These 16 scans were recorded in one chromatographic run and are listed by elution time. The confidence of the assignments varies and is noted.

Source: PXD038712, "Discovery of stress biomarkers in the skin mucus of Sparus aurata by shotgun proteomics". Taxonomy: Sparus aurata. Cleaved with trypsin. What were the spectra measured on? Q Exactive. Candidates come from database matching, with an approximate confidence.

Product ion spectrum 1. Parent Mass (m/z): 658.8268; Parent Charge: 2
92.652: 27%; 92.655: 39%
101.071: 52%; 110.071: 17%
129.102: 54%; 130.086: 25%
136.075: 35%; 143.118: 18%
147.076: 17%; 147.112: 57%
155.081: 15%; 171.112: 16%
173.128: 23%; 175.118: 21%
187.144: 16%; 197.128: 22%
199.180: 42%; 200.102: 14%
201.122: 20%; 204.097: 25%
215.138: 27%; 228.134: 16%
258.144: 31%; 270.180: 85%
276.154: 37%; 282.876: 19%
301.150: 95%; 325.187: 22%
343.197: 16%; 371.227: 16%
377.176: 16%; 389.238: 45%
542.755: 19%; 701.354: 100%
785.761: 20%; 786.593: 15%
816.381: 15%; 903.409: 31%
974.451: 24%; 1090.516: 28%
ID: LTQASDPNLSDR, secure, 99%
Modified residues: none
Theoretical neutral mass: 1315.6368 Da
Measured neutral mass: 1315.639 Da
Matched peaks: 101.071: imm Q | 175.118: y1+ | 187.144: a2+ | 197.128: b2-H2O+ | 215.138: b2+ | 301.150: internal TQA | 325.187: b3-H2O+ | 343.197: b3+ | 377.176: y3+ | 542.755: y10-H2O++ | 701.354: y6+ | 816.381: y7+ | 903.409: y8+ | 974.451: y9+

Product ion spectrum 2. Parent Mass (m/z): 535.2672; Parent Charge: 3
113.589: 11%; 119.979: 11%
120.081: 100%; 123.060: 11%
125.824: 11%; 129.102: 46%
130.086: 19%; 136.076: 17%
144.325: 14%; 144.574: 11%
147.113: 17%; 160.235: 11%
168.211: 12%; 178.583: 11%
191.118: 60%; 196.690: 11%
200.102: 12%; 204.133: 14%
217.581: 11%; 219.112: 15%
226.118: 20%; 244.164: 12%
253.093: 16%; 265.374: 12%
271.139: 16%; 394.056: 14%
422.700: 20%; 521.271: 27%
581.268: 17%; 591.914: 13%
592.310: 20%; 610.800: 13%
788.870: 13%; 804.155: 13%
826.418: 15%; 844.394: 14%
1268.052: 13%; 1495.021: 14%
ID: AFQAAVTAHDAPGYGK, probable, 90%
Modified residues: none
Theoretical neutral mass: 1602.7791 Da
Measured neutral mass: 1602.780 Da
Matched peaks: 120.081: imm F | 129.102: y1-H2O+ | 130.086: y1-NH3+ | 136.076: imm Y | 147.113: y1+ | 191.118: a2+ | 200.102: internal QA | 204.133: y2+ | 219.112: b2+ | 226.118: internal APG | 253.093: internal HD | 271.139: internal QAA | 422.700: y8++ | 521.271: y5+ | 592.310: y6+ | 844.394: y8+

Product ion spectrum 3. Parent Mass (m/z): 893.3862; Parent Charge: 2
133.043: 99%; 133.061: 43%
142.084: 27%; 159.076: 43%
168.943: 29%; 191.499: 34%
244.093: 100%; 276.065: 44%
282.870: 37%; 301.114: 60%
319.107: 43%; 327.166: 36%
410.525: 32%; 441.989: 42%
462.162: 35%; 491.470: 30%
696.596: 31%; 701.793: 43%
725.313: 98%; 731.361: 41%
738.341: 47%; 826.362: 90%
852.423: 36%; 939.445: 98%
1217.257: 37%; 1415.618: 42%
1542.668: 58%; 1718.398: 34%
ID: DQGAC[+57.0215]DSLLTSTC[+57.0215]ETK, probable, 90%
Modified residues: carbamidomethylation on C5 and carbamidomethylation on C13
Theoretical neutral mass: 1784.7557 Da
Measured neutral mass: 1784.758 Da
Matched peaks: 133.043: imm C(cam) | 244.093: b2+ | 301.114: b3+ | 725.313: y6+ | 826.362: y7+ | 939.445: y8+ | 1542.668: y14+

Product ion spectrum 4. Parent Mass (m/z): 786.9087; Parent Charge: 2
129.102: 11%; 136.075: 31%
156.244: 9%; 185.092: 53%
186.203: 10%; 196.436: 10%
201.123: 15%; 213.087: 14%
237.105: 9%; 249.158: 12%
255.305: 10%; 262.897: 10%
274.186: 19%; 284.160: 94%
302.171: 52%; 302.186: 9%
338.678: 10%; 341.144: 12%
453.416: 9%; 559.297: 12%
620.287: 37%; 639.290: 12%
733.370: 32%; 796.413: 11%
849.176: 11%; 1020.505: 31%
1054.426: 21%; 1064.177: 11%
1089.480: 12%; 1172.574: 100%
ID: TTVVPDQVLGTDAEK, probable, 90%
Modified residues: none
Theoretical neutral mass: 1571.8043 Da
Measured neutral mass: 1571.803 Da
Matched peaks: 129.102: y1-H2O+ | 185.092: b2-H2O+ | 201.123: internal TV | 213.087: internal PD | 284.160: b3-H2O+ | 302.171: b3+ | 341.144: internal PDQ | 620.287: y6+ | 733.370: y7+ | 1172.574: y11+

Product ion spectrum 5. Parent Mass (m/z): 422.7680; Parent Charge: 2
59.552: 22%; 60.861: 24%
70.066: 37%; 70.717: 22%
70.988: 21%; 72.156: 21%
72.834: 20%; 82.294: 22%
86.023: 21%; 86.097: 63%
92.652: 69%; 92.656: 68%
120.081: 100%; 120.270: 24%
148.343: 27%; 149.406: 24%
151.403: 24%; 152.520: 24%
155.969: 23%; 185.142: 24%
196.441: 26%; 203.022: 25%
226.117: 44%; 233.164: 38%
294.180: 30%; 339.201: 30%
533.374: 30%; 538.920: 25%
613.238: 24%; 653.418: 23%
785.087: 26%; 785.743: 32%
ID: LQPVIFK, favoured, 75%
Measured neutral mass: 843.521 Da
Matched peaks: 70.066: imm P | 86.097: imm L/I | 120.081: imm F | 294.180: y2+ | 339.201: b3+

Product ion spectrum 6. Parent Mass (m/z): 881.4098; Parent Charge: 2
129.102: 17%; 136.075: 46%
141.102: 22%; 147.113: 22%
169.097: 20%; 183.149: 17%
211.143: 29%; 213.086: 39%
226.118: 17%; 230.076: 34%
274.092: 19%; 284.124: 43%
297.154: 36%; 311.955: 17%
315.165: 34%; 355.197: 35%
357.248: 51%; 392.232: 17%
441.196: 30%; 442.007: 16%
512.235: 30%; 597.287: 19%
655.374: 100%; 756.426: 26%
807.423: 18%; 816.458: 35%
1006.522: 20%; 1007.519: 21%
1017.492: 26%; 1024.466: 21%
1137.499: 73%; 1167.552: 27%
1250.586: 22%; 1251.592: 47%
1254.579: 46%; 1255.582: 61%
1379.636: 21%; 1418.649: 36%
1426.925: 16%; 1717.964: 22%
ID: APDVEIGGPDVDTEGYK, probable, 90%
Modified residues: none
Theoretical neutral mass: 1760.8105 Da
Measured neutral mass: 1760.805 Da
Matched peaks: 129.102: y1-H2O+ | 136.075: imm Y | 141.102: a2+ | 147.113: y1+ | 169.097: b2+ | 284.124: b3+ | 441.196: internal PDVE | 512.235: b5+ | 597.287: y5+ | 1137.499: y11+ | 1250.586: y12+ | 1379.636: y13+
Likely interfering peptide: GDGLYSC[+57.0215]SYTPNSPLK/2 at m/z 879.90, with 230.076: b3+ | 357.248: y3+ | 655.374: y6+ | 756.426: y7+ | 1006.522: y9+

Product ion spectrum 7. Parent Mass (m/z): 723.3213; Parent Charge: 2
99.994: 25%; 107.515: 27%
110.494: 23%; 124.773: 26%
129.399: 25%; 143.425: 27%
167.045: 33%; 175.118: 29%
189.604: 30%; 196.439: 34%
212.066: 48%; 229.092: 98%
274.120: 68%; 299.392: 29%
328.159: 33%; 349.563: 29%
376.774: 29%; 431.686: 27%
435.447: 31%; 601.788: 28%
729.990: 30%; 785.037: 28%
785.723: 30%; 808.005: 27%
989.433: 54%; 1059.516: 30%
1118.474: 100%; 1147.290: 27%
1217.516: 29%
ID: NNVEEYVYEMR, probable, 90%
Modified residues: none
Theoretical neutral mass: 1444.6293 Da
Measured neutral mass: 1444.628 Da
Matched peaks: 175.118: y1+ | 212.066: b2-NH3+ | 229.092: b2+ | 328.159: b3+ | 989.433: y7+ | 1118.474: y8+

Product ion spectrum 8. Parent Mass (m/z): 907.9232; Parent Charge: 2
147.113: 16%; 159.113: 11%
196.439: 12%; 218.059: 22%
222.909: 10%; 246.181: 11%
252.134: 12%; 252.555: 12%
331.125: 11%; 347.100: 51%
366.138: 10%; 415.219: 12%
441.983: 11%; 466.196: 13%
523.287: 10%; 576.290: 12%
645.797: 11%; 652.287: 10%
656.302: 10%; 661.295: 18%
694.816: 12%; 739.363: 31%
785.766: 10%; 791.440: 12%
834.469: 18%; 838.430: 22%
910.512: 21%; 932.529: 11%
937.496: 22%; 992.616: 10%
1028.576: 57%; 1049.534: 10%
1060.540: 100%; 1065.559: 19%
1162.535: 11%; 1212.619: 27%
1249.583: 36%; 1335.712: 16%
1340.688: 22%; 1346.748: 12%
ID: C[+57.0215]GEQGAFQVVTDNYVK, secure, 99%
Modified residues: carbamidomethylation on C1
Theoretical neutral mass: 1813.8305 Da
Measured neutral mass: 1813.832 Da
Matched peaks: 147.113: y1+ | 218.059: b2+ | 246.181: y2+ | 331.125: internal TDN | 347.100: b3+ | 415.219: internal VVTD | 523.287: y4+ | 739.363: y6+ | 838.430: y7+ | 937.496: y8+ | 1065.559: y9+ | 1212.619: y10+ | 1340.688: y12+

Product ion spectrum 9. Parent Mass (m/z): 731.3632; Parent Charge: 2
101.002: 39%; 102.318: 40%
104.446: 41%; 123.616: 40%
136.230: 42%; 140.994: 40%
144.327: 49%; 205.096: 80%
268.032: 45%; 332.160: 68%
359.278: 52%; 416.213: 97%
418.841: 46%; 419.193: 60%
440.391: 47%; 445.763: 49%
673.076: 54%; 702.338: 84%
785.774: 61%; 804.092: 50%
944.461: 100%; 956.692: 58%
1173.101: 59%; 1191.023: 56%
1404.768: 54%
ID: DVFGVIEGTQPDGK, probable, 90%
Modified residues: none
Theoretical neutral mass: 1460.7147 Da
Measured neutral mass: 1460.712 Da
Matched peaks: 416.213: y4+ | 419.193: b4+ | 702.338: y7+ | 944.461: y9+

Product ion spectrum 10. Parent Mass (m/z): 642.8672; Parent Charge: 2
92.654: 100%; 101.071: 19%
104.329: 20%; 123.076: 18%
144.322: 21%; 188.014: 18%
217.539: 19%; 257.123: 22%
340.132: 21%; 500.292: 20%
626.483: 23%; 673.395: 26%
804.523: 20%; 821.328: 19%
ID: QQILELEKQR, uncertain, 60%
Measured neutral mass: 1283.720 Da
Matched peaks: 101.071: a1+ | 257.123: b2+ | 673.395: y5+

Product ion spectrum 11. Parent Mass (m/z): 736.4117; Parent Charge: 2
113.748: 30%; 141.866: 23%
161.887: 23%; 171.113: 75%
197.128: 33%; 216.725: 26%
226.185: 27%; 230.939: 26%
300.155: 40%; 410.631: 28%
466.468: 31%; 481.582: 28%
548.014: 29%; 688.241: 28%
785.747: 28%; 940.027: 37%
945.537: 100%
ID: VAELNPGLAFVDVK, uncertain, 60%
Measured neutral mass: 1470.809 Da
Matched peaks: 171.113: b2+ | 300.155: b3+ | 945.537: y9+

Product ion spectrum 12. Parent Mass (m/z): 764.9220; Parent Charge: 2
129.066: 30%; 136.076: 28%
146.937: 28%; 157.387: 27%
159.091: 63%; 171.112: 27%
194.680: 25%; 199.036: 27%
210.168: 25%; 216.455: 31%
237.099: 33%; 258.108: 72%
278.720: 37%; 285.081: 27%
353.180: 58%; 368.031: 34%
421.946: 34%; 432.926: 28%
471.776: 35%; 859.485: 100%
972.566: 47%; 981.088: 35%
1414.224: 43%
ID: EQLWLANETLIAK, probable, 90%
Modified residues: none
Theoretical neutral mass: 1527.8297 Da
Measured neutral mass: 1527.829 Da
Matched peaks: 159.091: imm W | 258.108: b2+ | 353.180: b3-H2O+ | 859.485: y8+ | 972.566: y9+

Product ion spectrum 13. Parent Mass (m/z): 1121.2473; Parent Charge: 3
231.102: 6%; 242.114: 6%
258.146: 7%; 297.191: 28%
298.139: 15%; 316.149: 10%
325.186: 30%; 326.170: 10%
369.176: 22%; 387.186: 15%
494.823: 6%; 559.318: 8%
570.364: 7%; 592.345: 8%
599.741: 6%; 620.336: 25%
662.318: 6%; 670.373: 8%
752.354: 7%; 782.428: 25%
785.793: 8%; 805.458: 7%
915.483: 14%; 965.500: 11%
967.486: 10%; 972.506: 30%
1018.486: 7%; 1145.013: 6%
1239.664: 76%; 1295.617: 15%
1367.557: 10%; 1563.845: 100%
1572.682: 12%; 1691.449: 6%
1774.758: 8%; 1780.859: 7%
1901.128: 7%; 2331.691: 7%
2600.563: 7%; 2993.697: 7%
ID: DLSAPGSAAGPAGTVTSTASVPGGLPGLGPTSAGNIQK, uncertain, 60%
Measured neutral mass: 3360.720 Da
Matched peaks: 242.114: internal PGS | 258.146: y2-NH3+ | 298.139: b3-H2O+ | 316.149: b3+ | 325.186: internal PGGL | 369.176: b4-H2O+ | 387.186: b4+ | 559.318: y5+ | 620.336: y13++ | 752.354: b9-H2O+ | 782.428: y17++ | 915.483: y9+ | 972.506: y10+ | 1239.664: y13+ | 1563.845: y17+ | 1780.859: b21-H2O+

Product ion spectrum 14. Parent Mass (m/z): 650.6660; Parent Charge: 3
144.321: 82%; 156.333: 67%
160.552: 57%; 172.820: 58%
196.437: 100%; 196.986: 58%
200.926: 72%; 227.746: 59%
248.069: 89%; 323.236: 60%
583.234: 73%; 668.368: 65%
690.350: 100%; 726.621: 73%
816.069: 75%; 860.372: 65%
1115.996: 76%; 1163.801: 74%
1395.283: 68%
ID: SC[+57.0215]LPLFDKGELLEC[+57.0215]IR, uncertain, 60%
Measured neutral mass: 1948.976 Da
Matched peaks: 248.069: b2+ | 690.350: y5+

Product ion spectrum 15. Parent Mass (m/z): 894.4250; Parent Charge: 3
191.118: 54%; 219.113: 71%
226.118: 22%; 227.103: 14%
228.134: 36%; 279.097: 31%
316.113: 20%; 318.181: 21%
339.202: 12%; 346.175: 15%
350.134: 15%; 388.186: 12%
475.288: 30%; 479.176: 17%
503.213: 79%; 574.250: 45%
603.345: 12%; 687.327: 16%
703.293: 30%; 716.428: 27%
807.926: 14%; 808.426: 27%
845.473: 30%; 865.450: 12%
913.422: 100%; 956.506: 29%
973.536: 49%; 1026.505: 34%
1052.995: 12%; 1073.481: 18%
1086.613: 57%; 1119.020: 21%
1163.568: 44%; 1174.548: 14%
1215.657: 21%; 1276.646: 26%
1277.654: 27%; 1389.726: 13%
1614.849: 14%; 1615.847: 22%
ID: AFVQMC[+57.0215]ESNPQILHLPEMSFFR, probable, 90%
Modified residues: carbamidomethylation on C6
Theoretical neutral mass: 2680.2600 Da
Measured neutral mass: 2680.253 Da
Matched peaks: 191.118: a2+ | 219.113: b2+ | 318.181: b3+ | 339.202: internal PQI | 687.327: y5+ | 807.926: y13++ | 808.426: y13++ M+1 | 913.422: y7+ | 1026.505: y8+ | 1052.995: y17++ | 1163.568: y9+ | 1276.646: y10+ | 1277.654: y10+ M+1 | 1389.726: y11+ | 1614.849: y13+ | 1615.847: y13+ M+1

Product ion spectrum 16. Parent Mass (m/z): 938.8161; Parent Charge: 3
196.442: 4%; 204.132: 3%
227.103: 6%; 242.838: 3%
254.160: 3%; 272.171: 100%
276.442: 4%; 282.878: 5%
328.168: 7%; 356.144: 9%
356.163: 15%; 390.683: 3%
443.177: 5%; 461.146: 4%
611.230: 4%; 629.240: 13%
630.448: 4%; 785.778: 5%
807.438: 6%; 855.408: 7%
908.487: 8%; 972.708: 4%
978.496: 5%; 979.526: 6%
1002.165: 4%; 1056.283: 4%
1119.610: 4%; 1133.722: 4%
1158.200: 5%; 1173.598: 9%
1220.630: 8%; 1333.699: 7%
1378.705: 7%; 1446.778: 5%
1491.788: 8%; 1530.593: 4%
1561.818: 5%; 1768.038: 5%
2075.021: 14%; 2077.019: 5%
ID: [-17.0265]-QMLLPEESADLLLEAQAATGHIIDPR, probable, 90%
Modified residues: cyclisation to pyroglutamate on the N-terminus
Theoretical neutral mass: 2813.4269 Da
Measured neutral mass: 2813.426 Da
Matched peaks: 227.103: internal PE | 254.160: y2-H2O+ | 272.171: y2+ | 328.168: a3+ | 356.144: internal PEE | 356.163: b3+ | 443.177: internal PEES | 629.240: internal PEESAD | 807.438: y7+ | 908.487: y8+ | 979.526: y9+ | 1173.598: y22++ | 1378.705: y13+ | 1491.788: y14+